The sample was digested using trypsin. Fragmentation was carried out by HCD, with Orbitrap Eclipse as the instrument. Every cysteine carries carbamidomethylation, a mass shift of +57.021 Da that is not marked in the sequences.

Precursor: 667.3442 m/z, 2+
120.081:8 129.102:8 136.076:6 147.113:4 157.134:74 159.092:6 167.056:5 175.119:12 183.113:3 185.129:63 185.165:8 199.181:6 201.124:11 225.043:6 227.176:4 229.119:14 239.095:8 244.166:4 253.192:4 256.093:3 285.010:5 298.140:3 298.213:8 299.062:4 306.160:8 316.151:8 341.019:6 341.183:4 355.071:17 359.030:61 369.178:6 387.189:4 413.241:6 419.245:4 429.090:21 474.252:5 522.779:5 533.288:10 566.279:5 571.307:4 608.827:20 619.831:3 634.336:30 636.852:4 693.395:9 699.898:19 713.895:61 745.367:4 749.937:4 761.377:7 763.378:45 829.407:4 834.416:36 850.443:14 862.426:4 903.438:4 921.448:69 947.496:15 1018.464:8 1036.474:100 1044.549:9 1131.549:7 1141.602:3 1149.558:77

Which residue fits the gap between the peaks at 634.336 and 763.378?
That is a gap of 129.042, so it matches glutamate (E) (residue mass 129.043).

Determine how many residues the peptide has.
Peptide length = 12 residues.

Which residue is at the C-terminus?
Arginine (R).

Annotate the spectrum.
175.119 y1
306.160 y2
419.245 y3
533.288 y4
634.336 y5
763.378 y6
834.416 y7
921.448 y8
1036.474 y9
1149.558 y10
185.129 b2
298.213 b3
413.241 b4
571.307 b6
745.367 y6-H2O
903.438 y8-H2O
1018.464 y9-H2O
1131.549 y10-H2O
566.279 y10-H2O^2+
157.134 a2
199.181 internal-IL-CO
201.124 internal-LD-CO
227.176 internal-IL
229.119 internal-LD
298.140 internal-LDS-H2O
316.151 internal-LDS
387.189 internal-LDSA

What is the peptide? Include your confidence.
AILDSAETNLMR
ID confidence: 99%

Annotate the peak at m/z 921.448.
At m/z 921.448: y8, corresponding to the last 8 residues (SAETNLMR), charge 1+.

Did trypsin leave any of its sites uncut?
None were missed.